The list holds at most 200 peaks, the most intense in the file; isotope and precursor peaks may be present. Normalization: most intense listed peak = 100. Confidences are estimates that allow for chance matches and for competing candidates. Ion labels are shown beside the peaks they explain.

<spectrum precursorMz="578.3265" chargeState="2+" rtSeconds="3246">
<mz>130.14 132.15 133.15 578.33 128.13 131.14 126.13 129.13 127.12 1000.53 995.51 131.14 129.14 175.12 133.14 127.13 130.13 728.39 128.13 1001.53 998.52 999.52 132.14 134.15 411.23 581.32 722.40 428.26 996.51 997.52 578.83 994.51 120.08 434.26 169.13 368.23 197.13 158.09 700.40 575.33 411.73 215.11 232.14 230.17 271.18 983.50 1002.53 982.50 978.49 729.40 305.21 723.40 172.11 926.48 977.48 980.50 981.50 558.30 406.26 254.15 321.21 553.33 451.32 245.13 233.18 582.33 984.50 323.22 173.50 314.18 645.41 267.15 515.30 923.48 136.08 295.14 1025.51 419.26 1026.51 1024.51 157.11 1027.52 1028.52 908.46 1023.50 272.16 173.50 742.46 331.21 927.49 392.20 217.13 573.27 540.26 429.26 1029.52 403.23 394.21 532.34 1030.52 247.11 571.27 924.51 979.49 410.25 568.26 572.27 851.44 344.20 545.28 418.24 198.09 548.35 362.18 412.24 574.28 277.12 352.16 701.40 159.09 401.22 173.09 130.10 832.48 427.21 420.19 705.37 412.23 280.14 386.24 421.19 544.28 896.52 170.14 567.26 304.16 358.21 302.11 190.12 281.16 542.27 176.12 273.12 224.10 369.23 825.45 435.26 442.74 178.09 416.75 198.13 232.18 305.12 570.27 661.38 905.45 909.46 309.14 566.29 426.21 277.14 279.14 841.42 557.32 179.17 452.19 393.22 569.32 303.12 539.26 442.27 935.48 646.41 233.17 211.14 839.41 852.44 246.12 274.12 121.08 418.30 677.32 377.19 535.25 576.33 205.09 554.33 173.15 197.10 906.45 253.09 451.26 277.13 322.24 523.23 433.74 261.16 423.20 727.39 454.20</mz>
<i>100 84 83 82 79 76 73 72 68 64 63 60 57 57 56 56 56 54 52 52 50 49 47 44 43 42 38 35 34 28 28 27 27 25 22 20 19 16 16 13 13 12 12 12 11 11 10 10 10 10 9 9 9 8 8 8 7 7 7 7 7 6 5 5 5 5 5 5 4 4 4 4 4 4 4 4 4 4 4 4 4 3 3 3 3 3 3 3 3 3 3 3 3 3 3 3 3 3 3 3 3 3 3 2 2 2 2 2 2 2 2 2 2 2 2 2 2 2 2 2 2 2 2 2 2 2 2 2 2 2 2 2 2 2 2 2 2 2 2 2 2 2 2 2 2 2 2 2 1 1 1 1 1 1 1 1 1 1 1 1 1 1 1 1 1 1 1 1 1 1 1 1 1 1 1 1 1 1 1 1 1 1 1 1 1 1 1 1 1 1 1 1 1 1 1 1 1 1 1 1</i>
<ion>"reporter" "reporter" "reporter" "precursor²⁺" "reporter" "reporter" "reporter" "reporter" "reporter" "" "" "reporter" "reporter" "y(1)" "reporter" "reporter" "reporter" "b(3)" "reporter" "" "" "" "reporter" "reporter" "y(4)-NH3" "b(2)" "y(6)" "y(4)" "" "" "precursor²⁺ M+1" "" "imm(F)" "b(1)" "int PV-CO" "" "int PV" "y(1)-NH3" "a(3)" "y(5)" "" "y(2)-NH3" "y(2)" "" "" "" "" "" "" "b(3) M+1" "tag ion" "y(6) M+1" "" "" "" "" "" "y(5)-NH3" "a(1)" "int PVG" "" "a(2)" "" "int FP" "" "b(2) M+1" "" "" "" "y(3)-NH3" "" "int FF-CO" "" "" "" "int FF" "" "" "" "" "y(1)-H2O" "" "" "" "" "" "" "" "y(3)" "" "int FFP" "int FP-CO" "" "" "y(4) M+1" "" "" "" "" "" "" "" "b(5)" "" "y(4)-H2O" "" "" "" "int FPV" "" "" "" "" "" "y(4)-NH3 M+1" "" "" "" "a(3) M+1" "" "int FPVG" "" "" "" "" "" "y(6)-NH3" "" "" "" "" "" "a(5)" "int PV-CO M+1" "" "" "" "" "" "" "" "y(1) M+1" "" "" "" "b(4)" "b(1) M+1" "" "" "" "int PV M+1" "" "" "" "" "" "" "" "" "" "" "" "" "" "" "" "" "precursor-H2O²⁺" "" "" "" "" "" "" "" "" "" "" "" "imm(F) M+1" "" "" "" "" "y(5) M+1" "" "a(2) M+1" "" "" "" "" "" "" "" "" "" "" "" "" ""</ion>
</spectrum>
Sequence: [TMTpro]-EFFPVGR
Match probability: 0.99
Modified residues: a TMTpro tag on the N-terminus
Monoisotopic mass: 1154.6409 Da
Error: -2.1 ppm
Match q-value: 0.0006

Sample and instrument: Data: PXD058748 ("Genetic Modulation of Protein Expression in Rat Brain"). organism=Rattus norvegicus. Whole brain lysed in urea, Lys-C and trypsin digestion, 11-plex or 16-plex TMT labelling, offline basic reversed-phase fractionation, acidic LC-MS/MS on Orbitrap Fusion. Protein digestion was performed with trypsin. Run on Orbitrap Fusion, fragmented with HCD.